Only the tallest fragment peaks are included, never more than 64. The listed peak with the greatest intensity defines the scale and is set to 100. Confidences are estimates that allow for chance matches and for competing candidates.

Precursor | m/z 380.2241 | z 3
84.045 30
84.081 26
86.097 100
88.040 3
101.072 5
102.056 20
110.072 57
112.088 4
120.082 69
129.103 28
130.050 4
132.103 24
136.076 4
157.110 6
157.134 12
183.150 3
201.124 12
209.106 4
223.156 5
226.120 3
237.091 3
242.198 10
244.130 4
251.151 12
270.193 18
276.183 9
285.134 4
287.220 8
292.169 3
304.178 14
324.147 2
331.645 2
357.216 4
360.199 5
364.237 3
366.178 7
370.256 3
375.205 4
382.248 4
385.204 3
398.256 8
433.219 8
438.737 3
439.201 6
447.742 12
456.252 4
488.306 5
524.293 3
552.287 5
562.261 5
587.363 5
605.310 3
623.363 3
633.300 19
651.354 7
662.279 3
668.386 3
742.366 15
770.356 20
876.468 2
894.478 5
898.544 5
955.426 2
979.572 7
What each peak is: immonium L/I (86.097) | immonium K-NH3 (84.081) | y1 (132.103) | b7++ (447.742) | b5 (651.354) | b3 (439.201) | y4 (488.306) | internal M(+15.99)LV (360.199) | b7 (894.478) | b4 (552.287) | internal KDI (357.216) | immonium Y (136.076) | b3-CH4SO (375.205) | a5 (623.363) | immonium D (88.040) | a4 (524.293) | b7-H2O++ (438.737) | b2 (292.169) | b7-H2O (876.468)
Match: KYM(+15.99)LVKDIL
Reliability: 99%
Chemical formula: C53H91N11O14S | Mass error: +3.2 ppm | Cleavages seen: 6 of 8 | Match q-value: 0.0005

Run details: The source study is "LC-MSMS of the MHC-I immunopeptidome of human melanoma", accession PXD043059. Biological source: Homo sapiens. Recorded for this sample: extract: MHC class I immunoprecipitated peptides. Note that the peptides were measured with no protease digestion. What were the spectra measured on? orbitrap.